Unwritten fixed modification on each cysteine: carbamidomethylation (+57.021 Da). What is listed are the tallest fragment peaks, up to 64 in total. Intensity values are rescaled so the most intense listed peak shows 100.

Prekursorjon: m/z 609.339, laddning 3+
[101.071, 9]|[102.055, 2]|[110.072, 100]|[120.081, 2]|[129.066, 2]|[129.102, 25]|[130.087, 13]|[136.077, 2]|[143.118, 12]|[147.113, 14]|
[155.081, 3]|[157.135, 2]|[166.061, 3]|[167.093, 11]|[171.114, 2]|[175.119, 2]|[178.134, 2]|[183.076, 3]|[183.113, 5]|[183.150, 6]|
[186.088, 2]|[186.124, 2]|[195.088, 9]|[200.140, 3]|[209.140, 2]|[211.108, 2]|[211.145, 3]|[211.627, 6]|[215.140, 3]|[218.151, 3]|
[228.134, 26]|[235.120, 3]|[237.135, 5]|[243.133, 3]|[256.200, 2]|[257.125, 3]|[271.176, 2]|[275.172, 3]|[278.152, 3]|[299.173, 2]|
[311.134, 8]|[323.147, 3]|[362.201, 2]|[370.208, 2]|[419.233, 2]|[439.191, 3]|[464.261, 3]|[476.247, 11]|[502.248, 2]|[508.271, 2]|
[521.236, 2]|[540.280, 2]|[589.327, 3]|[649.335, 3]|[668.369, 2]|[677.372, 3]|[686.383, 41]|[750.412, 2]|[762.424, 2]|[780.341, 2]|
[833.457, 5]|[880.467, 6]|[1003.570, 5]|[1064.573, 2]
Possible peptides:
* LNVHGGAIALGHPLGGSGAK | confident, 99%
Chemical formula: C80H132N26O23
Calculated monoisotopic mass: 1824.9959 Da
Matched intensity: 81%
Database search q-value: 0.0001
Protein: Acetyl-CoA C-acyltransferase (H16_B0759, Q0K368)
Residues: 336-355
Taxon: Cupriavidus necator
Peaks accounted for: int(GA-CO) (101.07), imm H (110.07), int(GA) (129.07), y1-H2O (129.10), y1-NH3 (130.09), int(LG-CO) (143.12), y1 (147.11), int(HG-CO) (167.09), int(LG) (171.11), int(PL-CO) (183.15), int(GGA) (186.09), int(HG) (195.09), a2 (200.14), int(VH-CO) (209.14), b2-NH3 (211.11), int(PL) (211.15), y2 (218.15), b2 (228.13), int(HP) (235.12), int(VH) (237.14), y3 (275.17), int(GGAI) (299.17), int(HGGA) (323.15), y4 (362.20), b4 (464.26), y6 (476.25), y7 (589.33), b7 (649.34), y8-H2O (668.37), y8 (686.38), y17^2 (750.41), b8 (762.42), b9 (833.46), y10 (880.47), b11 (1003.57), y12 (1064.57)

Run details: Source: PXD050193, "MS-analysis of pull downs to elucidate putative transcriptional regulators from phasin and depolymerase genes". Source species: Cupriavidus necator H16. The sample: strain: Re2058/pCB113 (derived from H16); material: promoter pull-down eluate from crude protein extract; medium: mineral salts medium with canola oil and urea; treatment: promoter DNA pull-down. Peptides were produced with trypsin as the protease. The mass spectrometer used for acquisition was Q Exactive HF. The peak lists were processed by MaxQuant, which moves fragments of known charge to their 1+ m/z.